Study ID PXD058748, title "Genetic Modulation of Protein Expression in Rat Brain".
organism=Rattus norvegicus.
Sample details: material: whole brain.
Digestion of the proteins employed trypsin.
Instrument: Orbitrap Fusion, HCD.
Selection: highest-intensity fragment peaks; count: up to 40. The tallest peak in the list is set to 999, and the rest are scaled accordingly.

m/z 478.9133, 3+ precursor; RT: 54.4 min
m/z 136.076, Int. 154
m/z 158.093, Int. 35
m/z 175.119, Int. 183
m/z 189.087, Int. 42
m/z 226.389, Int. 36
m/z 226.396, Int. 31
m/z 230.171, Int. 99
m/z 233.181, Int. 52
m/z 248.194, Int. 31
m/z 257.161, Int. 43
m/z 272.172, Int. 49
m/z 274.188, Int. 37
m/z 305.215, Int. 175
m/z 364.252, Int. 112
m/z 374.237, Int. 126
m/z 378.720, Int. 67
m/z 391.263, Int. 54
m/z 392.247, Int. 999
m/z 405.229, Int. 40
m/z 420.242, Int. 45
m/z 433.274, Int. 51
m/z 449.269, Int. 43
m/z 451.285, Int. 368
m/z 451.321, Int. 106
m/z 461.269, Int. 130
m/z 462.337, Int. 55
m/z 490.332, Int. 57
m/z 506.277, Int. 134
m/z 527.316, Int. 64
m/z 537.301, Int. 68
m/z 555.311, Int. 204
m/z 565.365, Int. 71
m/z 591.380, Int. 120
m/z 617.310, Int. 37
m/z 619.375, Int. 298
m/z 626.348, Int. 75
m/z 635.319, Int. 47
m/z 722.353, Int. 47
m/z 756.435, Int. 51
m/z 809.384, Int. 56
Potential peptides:
* [TMTpro]-SYASSETMVR (confidence 0.99)
Molecular formula: C54[13C]7H100N14[15N]2O21S
Theoretical neutral mass: 1433.7145 Da
Share of listed intensity explained: 56%
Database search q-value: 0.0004
Species: Rattus norvegicus
Measured neutral mass: 1433.718 Da
Residues the ladder does not order: none
Identified fragments:
| m/z | ion |
|---|---|
| 136.08 | Y immonium |
| 158.09 | y1-NH3+ |
| 175.12 | y1+ |
| 257.16 | y2-NH3+ |
| 274.19 | y2+ |
| 305.22 | cleaved tag |
| 364.25 | a1+ |
| 392.25 | b1+ |
| 405.23 | y3+ |
| 506.28 | y4+ |
| 527.32 | a2+ |
| 537.30 | b2-H2O+ |
| 555.31 | b2+ |
| 617.31 | y5-H2O+ |
| 626.35 | b3+ |
| 635.32 | y5+ |
| 722.35 | y6+ |
| 809.38 | y7+ |